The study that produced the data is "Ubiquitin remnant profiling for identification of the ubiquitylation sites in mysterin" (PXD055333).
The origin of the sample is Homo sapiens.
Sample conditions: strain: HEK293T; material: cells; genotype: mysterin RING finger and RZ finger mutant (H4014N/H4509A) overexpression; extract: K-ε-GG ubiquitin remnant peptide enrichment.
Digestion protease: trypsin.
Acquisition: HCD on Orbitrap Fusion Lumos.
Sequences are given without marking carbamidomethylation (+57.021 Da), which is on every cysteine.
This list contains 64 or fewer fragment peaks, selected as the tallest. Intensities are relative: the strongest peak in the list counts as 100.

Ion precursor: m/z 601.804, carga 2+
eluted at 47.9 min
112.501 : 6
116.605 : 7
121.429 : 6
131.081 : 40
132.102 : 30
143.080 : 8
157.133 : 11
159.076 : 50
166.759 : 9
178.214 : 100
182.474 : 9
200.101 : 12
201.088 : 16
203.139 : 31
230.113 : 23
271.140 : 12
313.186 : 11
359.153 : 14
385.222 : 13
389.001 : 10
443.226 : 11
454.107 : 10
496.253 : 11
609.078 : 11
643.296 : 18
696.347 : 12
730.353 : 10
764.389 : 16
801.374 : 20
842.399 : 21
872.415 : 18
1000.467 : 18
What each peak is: 131.081 a2, 132.102 y1, 143.080 int(AA), 159.076 b2, 200.101 int(AQ), 201.088 int(AE), 203.139 y2, 230.113 b3, 271.140 int(AAQ), 313.186 y3-H2O, 359.153 b4, 385.222 int(K(+114.04)AA), 443.226 int(EK(+114.04)A), 801.374 b7, 872.415 b8, 1000.467 b9
Match: SAAEEK(+114.04)AAQAL
Posterior probability: 0.99
Modifications: a diglycine remnant of ubiquitin on K6
Theoretical neutral mass: 1201.5939 Da
Bond coverage: 7 of 10
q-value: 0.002
Observed mass: 1201.593 Da